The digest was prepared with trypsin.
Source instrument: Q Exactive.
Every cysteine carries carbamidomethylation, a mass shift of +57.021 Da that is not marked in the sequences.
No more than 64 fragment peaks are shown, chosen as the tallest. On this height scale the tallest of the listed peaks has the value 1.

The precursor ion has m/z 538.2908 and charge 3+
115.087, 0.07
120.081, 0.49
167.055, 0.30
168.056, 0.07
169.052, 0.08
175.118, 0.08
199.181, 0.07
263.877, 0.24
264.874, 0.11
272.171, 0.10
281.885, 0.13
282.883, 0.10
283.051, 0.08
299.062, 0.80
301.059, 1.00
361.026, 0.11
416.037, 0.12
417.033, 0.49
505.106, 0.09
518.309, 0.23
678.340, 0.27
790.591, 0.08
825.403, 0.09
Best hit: LLDFVSLFCFVPR
Posterior probability: 90%
Theoretical neutral mass: 1611.8483 Da; Explained intensity: 26%; Bond coverage: 5 of 12; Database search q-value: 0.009
Fragment ions: y1 +R 175.118; y2 +P 272.171; y4 +FV 518.309; y5 +C 678.340; y6 +F 825.403; a2 199.181; imm F 120.081